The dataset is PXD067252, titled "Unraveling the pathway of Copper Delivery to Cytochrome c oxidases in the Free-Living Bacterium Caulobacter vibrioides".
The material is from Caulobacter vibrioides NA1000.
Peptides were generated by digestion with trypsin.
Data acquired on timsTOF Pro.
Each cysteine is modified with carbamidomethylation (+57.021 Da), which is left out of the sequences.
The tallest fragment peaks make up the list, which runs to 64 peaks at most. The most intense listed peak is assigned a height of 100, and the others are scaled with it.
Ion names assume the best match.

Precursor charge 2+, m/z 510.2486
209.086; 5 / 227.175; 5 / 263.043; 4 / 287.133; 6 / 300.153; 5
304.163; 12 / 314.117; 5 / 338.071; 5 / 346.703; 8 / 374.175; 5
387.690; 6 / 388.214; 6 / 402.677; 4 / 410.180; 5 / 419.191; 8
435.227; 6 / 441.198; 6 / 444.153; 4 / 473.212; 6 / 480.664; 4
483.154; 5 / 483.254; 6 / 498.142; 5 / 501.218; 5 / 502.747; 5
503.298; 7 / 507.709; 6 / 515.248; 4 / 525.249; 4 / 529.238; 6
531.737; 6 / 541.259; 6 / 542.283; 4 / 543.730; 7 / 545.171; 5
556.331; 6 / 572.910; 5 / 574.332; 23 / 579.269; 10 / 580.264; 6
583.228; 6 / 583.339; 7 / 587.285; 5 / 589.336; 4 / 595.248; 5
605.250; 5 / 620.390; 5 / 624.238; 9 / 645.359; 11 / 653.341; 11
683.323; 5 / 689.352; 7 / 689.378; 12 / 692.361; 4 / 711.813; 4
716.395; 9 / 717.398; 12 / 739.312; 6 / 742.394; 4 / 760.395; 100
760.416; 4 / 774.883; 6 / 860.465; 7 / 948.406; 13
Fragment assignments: y4 (503.30); y5 (574.33); y6 (689.35); y7 (760.40); y5-H2O (556.33); y7-H2O (742.39); int ATN (287.13)
Call: CVADATNLR
Est. probability: 98%
Monoisotopic mass: 1018.4866 Da
Precursor mass error: -3.9 ppm
Bonds covered: 4 of 8
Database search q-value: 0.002
Protein: Ferrous iron transport protein B (CCNA_00749, A0A0H3C5G5)
Protein positions: 105-113
Residues whose order the peaks leave open: C1-V2, T6-R9